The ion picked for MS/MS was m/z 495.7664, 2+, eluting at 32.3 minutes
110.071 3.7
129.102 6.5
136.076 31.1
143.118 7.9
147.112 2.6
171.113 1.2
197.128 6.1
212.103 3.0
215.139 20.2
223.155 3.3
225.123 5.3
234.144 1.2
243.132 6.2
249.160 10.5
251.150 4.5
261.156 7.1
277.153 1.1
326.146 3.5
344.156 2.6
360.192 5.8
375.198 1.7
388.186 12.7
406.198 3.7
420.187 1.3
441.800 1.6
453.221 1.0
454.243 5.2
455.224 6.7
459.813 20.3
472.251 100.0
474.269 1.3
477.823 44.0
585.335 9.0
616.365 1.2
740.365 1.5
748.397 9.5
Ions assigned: 472.251: y4, 136.076: Y immonium, 215.139: a2, 388.186: b3-18, 249.160: int(LY-28), 748.397: y6, 585.335: y5, 261.156: y2, 455.224: y4-17, 129.102: y1-18, 243.132: b2, 225.123: b2-18, 454.243: y4-18, 406.198: b3, 326.146: int(PNN), 212.103: int(PN), 147.112: y1, 375.198: y3, 277.153: int(LY)
First choice: ELYIPNNK
Estimated probability: 0.99
Alternatives: -
Modifications: none | Order not fixed by the main ion series: E1-L2

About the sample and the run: This one is from Homo sapiens. Spectra were acquired by HCD fragmentation.